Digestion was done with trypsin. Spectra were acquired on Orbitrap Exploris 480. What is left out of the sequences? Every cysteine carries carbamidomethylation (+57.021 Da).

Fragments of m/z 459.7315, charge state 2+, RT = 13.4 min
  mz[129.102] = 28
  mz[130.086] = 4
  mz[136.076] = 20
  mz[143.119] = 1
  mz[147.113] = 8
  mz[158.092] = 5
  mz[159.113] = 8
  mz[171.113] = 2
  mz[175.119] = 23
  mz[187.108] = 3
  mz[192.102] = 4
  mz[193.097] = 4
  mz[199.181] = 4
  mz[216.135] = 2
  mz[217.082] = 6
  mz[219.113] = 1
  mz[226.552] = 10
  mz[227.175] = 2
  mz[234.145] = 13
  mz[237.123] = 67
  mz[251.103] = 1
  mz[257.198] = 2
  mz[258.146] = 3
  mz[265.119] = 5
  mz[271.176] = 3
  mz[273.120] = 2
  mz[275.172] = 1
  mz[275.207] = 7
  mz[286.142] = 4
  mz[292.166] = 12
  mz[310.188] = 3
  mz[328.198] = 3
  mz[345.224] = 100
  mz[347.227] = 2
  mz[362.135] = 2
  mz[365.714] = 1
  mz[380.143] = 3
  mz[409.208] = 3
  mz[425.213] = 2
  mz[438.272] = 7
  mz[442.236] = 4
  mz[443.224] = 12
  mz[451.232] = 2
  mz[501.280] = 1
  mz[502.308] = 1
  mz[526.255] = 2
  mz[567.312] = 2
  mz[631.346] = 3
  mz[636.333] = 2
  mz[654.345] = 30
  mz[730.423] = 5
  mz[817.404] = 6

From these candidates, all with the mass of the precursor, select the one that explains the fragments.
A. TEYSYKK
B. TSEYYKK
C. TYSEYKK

Choose C, TYSEYKK. The b and y ions that match come to 5 for A, 5 for B and 8 for C.

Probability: 99%
Fragment assignments:
| m/z | ion |
|---|---|
| 129.10 | y(1)-H2O |
| 130.09 | y(1)-NH3 |
| 136.08 | imm(Y) |
| 147.11 | y(1) |
| 237.12 | a(2) |
| 257.20 | y(2)-H2O |
| 265.12 | b(2) |
| 275.21 | y(2) |
| 362.14 | YSE-H2O internal |
| 380.14 | YSE internal |
| 409.21 | y(6)++ |
| 438.27 | y(3) |
| 567.31 | y(4) |
| 636.33 | y(5)-H2O |
| 654.35 | y(5) |
| 817.40 | y(6) |